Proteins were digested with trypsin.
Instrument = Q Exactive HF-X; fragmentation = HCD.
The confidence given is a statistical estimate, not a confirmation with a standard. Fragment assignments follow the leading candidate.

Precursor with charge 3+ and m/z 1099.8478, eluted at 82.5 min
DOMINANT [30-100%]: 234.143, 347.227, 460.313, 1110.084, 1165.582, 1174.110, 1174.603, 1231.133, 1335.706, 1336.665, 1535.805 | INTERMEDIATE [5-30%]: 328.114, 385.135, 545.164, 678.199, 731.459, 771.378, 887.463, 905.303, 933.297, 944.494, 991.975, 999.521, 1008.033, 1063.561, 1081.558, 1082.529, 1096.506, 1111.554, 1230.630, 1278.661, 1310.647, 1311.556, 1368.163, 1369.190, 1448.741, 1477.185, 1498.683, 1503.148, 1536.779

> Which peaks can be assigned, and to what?
y23^2 1110.084
y15 1335.706
y2 234.143
y24-17^2 1165.582
y24^2 isotope 1174.603
y3 347.227
y17 1535.805
y4 460.313
y24^2 1174.110
y25^2 isotope 1231.133
y26^2 1310.647
y22^2 1081.558
y21-17^2 999.521
y16 1448.741
b4-18 385.135
b8-18 933.297
b3-18 328.114
y11 1063.561
y21^2 1008.033
y27^2 1368.163
y7 731.459
b5-18 545.164
b6 678.199
y19^2 887.463
y14 1278.661
y25^2 1230.630

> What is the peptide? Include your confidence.
ESEGC[+57.0215]DC[+57.0215]LQGFQLTHSLGGGTGSGMGTLLISK, probability 99%

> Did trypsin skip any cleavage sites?
No missed cleavages.

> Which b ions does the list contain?
b6.

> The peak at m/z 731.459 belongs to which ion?
Identity of m/z 731.459: y7 - the last 7 residues (GTLLISK), charge 1+.